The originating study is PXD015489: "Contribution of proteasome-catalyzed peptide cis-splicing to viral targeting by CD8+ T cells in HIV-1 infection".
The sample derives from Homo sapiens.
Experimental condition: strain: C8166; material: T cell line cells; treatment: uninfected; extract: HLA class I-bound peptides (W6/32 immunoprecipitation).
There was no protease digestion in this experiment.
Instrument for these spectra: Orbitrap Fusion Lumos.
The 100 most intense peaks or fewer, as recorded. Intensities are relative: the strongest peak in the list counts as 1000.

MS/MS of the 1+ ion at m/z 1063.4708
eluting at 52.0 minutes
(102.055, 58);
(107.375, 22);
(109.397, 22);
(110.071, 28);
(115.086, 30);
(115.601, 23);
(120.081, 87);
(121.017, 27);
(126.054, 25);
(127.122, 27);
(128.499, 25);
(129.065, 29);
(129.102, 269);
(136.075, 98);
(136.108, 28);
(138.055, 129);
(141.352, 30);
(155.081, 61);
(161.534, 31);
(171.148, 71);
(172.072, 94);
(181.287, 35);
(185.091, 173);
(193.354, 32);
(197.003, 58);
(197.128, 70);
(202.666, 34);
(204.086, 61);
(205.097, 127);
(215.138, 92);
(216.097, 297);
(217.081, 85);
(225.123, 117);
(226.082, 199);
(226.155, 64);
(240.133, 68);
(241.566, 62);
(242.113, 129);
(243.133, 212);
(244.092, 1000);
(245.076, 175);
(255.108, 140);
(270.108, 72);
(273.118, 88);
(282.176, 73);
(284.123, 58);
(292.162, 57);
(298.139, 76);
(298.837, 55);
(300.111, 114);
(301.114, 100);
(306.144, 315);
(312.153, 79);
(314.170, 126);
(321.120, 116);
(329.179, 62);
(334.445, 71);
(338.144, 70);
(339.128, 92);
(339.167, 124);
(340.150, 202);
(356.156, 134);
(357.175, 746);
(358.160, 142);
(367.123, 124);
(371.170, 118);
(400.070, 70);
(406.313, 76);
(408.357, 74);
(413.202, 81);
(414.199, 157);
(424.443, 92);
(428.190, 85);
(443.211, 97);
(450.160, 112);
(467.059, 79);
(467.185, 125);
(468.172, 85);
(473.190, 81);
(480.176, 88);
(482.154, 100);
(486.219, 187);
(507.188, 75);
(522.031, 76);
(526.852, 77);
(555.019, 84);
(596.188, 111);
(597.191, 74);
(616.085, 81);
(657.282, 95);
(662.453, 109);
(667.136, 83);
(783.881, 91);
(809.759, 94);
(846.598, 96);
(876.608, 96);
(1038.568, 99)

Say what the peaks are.
244.092: b2; 357.175: b3; 306.144: y2; 216.097: a2; 486.219: b4; 414.199: int. LENG; 255.108: int. NGT-H2O; 205.097: y1; 301.114: int. ENG; 657.282: b6; 273.118: int. NGT; 329.179: a3; 102.055: immonium E

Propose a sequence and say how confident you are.
NELENGTTW
Certainty: very high, 99%
Alternatives: n/a